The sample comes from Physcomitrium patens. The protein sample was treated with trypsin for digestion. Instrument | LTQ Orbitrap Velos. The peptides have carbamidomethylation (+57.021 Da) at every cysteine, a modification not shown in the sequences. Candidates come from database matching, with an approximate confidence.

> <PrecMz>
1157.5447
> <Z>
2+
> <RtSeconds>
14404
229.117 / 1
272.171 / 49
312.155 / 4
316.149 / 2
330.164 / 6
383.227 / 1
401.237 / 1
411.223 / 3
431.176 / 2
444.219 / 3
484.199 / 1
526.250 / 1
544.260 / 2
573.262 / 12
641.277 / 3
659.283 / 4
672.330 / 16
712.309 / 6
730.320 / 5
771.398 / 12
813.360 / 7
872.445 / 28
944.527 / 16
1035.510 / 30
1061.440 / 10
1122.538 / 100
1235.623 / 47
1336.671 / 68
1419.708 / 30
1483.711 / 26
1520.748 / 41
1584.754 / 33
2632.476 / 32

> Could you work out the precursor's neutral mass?
With 1.00728 as the proton mass, (m/z − 1.00728) × 2 = 2313.075 Da.

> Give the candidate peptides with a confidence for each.
LDTVDDATM[Oxidation]TLSYTVVEGDPR (prob. 99%)

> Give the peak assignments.
* 229.117 = b2
* 272.171 = y2
* 312.155 = b3-18
* 316.149 = internal DTV
* 330.164 = b3
* 411.223 = b4-18
* 431.176 = internal DTVD
* 444.219 = y4
* 526.250 = b5-18
* 544.260 = b5
* 573.262 = y5
* 641.277 = b6-18
* 659.283 = b6
* 672.330 = y6
* 712.309 = b7-18
* 730.320 = b7
* 771.398 = y7
* 813.360 = b8-18
* 872.445 = y8
* 1035.510 = y9
* 1061.440 = b10-18
* 1122.538 = y10
* 1235.623 = y11
* 1336.671 = y12
* 1419.708 = y13-64
* 1483.711 = y13
* 1520.748 = y14-64
* 1584.754 = y14

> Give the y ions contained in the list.
y2, y4, y5, y6, y7, y8, y9, y10, y11, y12, y13 and y14.

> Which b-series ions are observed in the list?
b2, b3, b5, b6 and b7.